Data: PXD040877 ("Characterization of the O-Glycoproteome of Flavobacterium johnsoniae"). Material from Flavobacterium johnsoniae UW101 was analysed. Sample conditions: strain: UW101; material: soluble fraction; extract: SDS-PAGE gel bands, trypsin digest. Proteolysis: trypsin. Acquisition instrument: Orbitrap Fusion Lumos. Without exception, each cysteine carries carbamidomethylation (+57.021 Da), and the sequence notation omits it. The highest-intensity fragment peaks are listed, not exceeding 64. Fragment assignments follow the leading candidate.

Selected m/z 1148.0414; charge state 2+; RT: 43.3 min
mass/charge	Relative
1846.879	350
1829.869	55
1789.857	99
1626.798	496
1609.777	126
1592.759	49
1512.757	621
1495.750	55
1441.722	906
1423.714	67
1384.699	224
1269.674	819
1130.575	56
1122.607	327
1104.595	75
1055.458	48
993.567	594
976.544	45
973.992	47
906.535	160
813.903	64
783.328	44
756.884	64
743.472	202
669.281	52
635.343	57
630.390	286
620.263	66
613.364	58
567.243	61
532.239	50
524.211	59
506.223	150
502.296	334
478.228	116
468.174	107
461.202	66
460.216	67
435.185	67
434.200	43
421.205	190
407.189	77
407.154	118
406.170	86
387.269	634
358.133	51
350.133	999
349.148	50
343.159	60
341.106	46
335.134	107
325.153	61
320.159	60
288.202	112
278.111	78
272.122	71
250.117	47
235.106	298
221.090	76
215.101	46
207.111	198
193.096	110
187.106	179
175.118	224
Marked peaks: [(175.118, "y1"), (187.106, "internal DV-CO"), (193.096, "internal GY-CO"), (207.111, "a2"), (215.101, "internal DV"), (221.090, "internal GY"), (235.106, "b2"), (250.117, "internal YN-CO"), (272.122, "internal DVG"), (278.111, "internal YN"), (288.202, "y2"), (320.159, "internal VGY"), (335.134, "internal GYN"), (343.159, "internal ADVG"), (349.148, "internal YNA"), (350.133, "b3"), (358.133, "internal NAGD"), (387.269, "y3"), (406.170, "internal GYNA"), (434.200, "internal VGYN"), (435.185, "internal DVGY"), (478.228, "a5"), (502.296, "y4"), (506.223, "b5"), (613.364, "y5-NH3"), (630.390, "y5"), (635.343, "y10²⁺"), (669.281, "b6"), (743.472, "y6"), (756.884, "y13²⁺"), (783.328, "b7"), (813.903, "y14²⁺"), (906.535, "y7"), (976.544, "y8-NH3"), (993.567, "y8"), (1104.595, "y9-H2O"), (1122.607, "y9"), (1269.674, "y10"), (1384.699, "y11"), (1423.714, "y12-H2O"), (1441.722, "y12"), (1512.757, "y13"), (1609.777, "y14-NH3"), (1626.798, "y14"), (1789.857, "y15"), (1829.869, "y16-NH3"), (1846.879, "y16")]
Peptide candidates: {"YADVGYNAGDFESYLKDVLR": 0.99}
Calculated mass: 2294.0855 Da; Error: -7.5 ppm; Matched intensity: 89%; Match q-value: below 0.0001; From protein: Phosphoribosylformylglycinamidine synthase (purL, A5FAQ1)